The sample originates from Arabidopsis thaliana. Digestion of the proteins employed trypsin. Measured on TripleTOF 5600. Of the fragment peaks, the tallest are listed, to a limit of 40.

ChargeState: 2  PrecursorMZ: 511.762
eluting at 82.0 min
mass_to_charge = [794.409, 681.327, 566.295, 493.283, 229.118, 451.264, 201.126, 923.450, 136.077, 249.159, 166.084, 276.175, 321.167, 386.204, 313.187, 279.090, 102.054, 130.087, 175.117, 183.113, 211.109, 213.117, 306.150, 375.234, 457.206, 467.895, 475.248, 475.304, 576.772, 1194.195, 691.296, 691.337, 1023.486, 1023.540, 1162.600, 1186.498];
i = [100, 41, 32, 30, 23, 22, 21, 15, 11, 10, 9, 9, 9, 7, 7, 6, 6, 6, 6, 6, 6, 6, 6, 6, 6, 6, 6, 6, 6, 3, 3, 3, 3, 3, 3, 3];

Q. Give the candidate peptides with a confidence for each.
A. VEIDDYLR
Confidence: very high, 99%
Not ruled out: nothing close

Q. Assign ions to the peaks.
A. [(175.12, "y1"), (451.26, "y3"), (566.30, "y4"), (681.33, "y5"), (794.41, "y6"), (923.45, "y7"), (229.12, "b2"), (211.11, "b2-H2O"), (201.13, "a2"), (102.05, "Imm-E"), (136.08, "Imm-Y")]

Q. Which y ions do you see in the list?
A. y1, y3, y4, y5, y6 and y7.

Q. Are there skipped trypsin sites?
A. Missed sites: 0.